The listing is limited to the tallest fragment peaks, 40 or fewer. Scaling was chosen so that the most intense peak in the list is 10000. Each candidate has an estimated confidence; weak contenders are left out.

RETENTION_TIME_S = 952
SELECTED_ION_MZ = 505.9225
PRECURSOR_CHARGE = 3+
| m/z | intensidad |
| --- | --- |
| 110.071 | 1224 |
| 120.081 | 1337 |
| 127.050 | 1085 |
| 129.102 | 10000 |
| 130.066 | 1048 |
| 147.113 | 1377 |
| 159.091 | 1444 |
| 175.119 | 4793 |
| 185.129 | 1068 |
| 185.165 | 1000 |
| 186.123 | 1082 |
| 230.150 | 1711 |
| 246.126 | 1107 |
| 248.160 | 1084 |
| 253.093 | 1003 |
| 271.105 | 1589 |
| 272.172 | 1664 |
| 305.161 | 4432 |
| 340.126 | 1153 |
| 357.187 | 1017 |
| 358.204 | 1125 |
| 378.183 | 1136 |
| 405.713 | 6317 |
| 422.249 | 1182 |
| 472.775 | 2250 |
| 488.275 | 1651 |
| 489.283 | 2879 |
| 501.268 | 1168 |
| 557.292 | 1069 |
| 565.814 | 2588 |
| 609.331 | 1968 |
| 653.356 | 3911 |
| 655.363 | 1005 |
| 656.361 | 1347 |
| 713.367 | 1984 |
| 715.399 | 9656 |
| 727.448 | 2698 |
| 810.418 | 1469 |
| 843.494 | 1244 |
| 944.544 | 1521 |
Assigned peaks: {"y1 +K": 147.11, "y2 +T": 248.16, "y6": 715.40, "y6++": 358.20, "y7 +K": 843.49, "y7++": 422.25, "y8 +T": 944.54, "y8++": 472.78, "y9++ +W": 565.81, "y10++ +S": 609.33, "y1-H2O": 129.10, "y2-H2O": 230.15, "a2": 127.05, "W immonium": 159.09}
Peptide matches:
1. N(-nh3)GGSSWTKPQEITK | 70%
Precursor neutral mass: 1514.746 Da

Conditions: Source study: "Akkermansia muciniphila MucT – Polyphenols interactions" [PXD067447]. The sample derives from Akkermansia muciniphila ATCC BAA-835. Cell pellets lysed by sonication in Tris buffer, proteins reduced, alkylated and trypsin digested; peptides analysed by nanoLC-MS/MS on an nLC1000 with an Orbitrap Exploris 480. Sample conditions: strain: MucT (ATCC BAA-835); material: cells; medium: basal medium; treatment: vehicle control; time: 12 h. Cleavage enzyme: trypsin. Run on Orbitrap Exploris 480, fragmented with HCD.